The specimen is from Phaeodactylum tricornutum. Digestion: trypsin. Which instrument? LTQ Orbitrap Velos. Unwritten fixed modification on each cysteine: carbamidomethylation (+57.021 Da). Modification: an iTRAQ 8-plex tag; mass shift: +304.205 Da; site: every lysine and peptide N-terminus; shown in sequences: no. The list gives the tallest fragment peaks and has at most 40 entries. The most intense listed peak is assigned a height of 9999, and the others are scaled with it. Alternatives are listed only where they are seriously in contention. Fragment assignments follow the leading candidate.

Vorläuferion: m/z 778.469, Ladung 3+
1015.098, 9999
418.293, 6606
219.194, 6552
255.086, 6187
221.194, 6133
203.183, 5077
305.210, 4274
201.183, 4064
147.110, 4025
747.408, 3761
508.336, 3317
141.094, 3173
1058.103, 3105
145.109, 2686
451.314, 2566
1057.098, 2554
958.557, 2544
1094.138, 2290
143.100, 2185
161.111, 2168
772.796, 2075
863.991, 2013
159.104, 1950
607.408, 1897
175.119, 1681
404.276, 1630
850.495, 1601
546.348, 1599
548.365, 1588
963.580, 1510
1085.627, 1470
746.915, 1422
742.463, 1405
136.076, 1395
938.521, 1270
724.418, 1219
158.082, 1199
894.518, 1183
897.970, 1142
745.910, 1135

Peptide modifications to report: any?
No, nothing to report.

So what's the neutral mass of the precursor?
First m/z − 1.00728, then × 3: 2332.385 Da.

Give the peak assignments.
136.076 Y immonium | 305.210 intact tag | 418.293 b1 | 451.314 y1 | 508.336 y2 | 546.348 b2 | 607.408 y3 | 742.463 b7++ | 772.796 prec-NH3+++ | 850.495 y5 | 863.991 b9++ | 894.518 y10++ | 938.521 b5 | 958.557 y11++ | 963.580 y6

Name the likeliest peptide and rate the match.
IQTYQKLNEVGK
Est. probability: 0.99

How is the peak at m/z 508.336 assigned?
m/z: 508.336 | Ion: y2 | Description: the last 2 residues (GK), charge 1+